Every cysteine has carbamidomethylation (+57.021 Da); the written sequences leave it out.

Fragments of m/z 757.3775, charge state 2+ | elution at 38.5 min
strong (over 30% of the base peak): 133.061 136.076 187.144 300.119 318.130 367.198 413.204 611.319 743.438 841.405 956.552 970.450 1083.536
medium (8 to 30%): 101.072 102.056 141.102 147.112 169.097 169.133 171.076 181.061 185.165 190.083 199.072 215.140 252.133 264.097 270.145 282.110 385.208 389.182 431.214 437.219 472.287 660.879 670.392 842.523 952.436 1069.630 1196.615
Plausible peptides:
#1 ESTIIETEPFGYK (confident, 99%)
Precursor mass error: +3.7 ppm
Matched intensity: 59%
Backbone bonds with an ion: 7 of 12
Observed mass: 1512.740 Da
Residues the ladder does not order: E1-T3, T7-E8, P9-F10, G11-Y12
Peaks accounted for:
| m/z | ion |
|---|---|
| 147.112 | y1 +K |
| 367.198 | y3 +GY |
| 611.319 | y5 +PF |
| 841.405 | y7 +TE |
| 970.450 | y8 +E |
| 1083.536 | y9 +I |
| 1196.615 | y10 +I |
| 318.130 | b3 +EST |
| 431.214 | b4 +I |
| 952.436 | y8-18 |
| 199.072 | b2-18 |
| 300.119 | b3-18 |
| 413.204 | b4-18 |
| 102.056 | a1 |
| 187.144 | internal-TI-28 |
| 215.140 | internal-TI |
| 136.076 | imm(Y) |

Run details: Protein cleavage by trypsin. Fragment spectra were generated by HCD and measured on Q Exactive HF.